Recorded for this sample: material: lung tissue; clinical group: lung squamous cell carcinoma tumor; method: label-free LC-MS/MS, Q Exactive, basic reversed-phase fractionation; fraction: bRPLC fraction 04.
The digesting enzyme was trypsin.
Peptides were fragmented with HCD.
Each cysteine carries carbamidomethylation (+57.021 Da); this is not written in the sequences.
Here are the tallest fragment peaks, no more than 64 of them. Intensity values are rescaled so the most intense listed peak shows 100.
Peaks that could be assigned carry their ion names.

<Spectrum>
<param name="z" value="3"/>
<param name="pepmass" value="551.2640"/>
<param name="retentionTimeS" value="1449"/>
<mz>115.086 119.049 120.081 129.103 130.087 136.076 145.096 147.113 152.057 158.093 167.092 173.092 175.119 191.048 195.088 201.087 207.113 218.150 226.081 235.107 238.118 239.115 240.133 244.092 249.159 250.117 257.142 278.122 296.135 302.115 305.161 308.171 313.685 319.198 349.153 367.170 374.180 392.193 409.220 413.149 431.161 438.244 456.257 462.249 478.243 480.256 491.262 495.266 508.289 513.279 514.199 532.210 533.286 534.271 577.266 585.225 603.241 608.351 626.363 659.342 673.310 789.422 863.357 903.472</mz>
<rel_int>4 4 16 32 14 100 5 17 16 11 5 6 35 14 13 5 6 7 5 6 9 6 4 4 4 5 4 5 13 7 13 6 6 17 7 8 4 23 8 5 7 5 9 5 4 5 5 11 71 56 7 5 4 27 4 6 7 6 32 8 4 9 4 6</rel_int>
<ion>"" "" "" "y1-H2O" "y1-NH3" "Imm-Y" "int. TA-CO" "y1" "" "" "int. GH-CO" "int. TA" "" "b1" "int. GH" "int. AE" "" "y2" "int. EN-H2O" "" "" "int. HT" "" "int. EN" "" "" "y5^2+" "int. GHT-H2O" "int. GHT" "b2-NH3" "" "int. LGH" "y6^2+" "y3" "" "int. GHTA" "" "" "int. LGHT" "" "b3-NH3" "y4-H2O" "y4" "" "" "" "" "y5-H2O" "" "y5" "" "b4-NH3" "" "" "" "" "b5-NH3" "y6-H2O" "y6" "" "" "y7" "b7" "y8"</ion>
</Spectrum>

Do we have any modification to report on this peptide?
Yes. Reportable: carbamylation on the N-terminus and oxidation on M1.

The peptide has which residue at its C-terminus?
Lysine, K.

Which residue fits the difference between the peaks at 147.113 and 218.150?
The observed gap, 71.037, agrees with the residue mass of alanine (A), 71.037.

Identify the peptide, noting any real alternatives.
[Carbamyl]-M[Oxidation]KETAENYLGHTAK
Reliability: very high

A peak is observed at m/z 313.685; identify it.
The peak at m/z 313.685 belongs to y6^2+, i.e. the last 6 residues (LGHTAK), charge 2+.

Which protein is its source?
Stress-70 protein, mitochondrial (HSPA9, P38646), residues 174 to 187.

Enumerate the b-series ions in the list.
b1 and b7.